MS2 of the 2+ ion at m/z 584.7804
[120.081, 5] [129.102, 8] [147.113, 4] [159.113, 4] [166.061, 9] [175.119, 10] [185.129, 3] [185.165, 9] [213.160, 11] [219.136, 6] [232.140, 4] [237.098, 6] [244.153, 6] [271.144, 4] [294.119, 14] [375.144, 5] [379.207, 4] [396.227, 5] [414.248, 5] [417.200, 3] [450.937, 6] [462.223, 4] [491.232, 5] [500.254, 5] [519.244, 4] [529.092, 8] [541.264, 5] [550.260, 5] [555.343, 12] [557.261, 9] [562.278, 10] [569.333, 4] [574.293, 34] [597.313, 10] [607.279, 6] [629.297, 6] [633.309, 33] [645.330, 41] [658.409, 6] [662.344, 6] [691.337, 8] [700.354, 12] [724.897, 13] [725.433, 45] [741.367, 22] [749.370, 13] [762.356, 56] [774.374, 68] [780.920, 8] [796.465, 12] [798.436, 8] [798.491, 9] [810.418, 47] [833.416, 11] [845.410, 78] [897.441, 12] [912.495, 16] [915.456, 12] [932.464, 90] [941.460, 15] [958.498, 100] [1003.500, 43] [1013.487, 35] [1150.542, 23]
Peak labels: 175.119 [y1]; 232.140 [y2]; 562.278 [y5]; 633.309 [y6]; 762.356 [y7]; 932.464 [y9]; 1003.500 [y10]; 166.061 [b1]; 237.098 [b2]; 294.119 [b3]; 607.279 [b6]; 375.144 [y3-NH3]
Peptide: (+27.99)-HAGLEAAVC(+57.02)GR
Conf.: strong, 85%
Other candidates: none of these, very weak, 15%
Modifications: formylation on the N-terminus and carbamidomethylation on C9
Theoretical neutral mass: 1167.5455 Da
Intensity explained: 26%
Cleavages seen: 8 of 10
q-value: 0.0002

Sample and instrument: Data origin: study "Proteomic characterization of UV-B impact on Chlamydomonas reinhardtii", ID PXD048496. Taxonomy: Chlamydomonas reinhardtii. Sample details: material: cells, membrane-enriched pellet; treatment: UV-B; time: 16 h; medium: High Salt Medium. Protease: trypsin. Instrument of acquisition: Q Exactive HF.